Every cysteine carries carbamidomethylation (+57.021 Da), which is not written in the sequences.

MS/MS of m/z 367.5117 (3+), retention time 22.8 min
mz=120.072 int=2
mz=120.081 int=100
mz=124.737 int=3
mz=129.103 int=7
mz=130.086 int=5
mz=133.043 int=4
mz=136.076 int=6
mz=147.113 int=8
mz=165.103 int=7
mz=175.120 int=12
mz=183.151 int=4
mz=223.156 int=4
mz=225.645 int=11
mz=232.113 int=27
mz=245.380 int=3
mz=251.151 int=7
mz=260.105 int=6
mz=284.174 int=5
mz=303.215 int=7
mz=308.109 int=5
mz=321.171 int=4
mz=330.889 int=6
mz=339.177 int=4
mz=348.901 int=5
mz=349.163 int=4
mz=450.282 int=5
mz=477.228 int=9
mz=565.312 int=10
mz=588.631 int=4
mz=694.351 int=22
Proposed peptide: FCVEDFKR - 0.99
Monoisotopic mass: 1099.5121 Da | Precursor error: +1.1 ppm | Matched intensity: 71% | Neutral mass: 1099.513 Da
What each peak is: {"120.081": "imm F", "232.113": "int(CV-28)", "694.351": "y5", "175.120": "y1", "225.645": "y3^2", "565.312": "y4", "477.228": "y7^2", "303.215": "y2", "260.105": "int(CV)", "308.109": "b2", "450.282": "y3", "133.043": "imm C(cam)"}

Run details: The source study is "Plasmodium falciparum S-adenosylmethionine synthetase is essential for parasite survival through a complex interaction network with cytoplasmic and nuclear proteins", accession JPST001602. The sample: organism: Plasmodium falciparum; strain: NF54; extract: streptavidin pull-down of biotinylated proteins; method: nanoLC-MS/MS Orbitrap Exploris 480 DDA positive mode. Digestion enzyme: trypsin. How were the ions fragmented? By HCD.